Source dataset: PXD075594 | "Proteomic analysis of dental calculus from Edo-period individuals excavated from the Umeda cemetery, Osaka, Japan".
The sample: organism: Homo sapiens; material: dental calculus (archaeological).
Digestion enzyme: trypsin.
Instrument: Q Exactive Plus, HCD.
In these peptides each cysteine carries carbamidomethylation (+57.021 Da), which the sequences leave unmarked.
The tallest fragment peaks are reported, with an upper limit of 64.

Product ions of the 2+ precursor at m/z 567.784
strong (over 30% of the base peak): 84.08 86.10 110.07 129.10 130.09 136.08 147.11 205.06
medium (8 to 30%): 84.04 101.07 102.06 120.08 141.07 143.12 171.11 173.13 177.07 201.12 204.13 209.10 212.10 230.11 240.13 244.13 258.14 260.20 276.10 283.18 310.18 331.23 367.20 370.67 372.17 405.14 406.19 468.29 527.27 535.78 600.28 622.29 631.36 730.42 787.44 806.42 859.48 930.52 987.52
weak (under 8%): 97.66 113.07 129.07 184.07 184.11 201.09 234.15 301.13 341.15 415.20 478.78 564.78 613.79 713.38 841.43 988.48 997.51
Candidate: M[Oxidation]GAEVYHALK
Conf.: high, 99%
Next best: n/a
Monoisotopic mass: 1133.5539 Da
Intensity explained: 69%
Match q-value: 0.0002
Neutral mass: 1133.553 Da
Fragment annotation:
129.10: y1-H2O
147.11: y1
84.08: immonium K-NH3
86.10: immonium L/I
130.09: y1-NH3
205.06: b2
136.08: immonium Y
110.07: immonium H
102.06: immonium E
631.36: y5
212.10: b3-CH4SO
859.48: y7
730.42: y6
276.10: b3
468.29: y4
535.78: prec-CH4SO 2+
260.20: y2
331.23: y3
84.04: immonium E-H2O
372.17: internal-YHA
177.07: a2
209.10: internal-HA
101.07: internal-GA-CO
141.07: b2-CH4SO
987.52: y9
405.14: b4
301.13: internal-YH
129.07: internal-GA
201.09: internal-AE
341.15: b4-CH4SO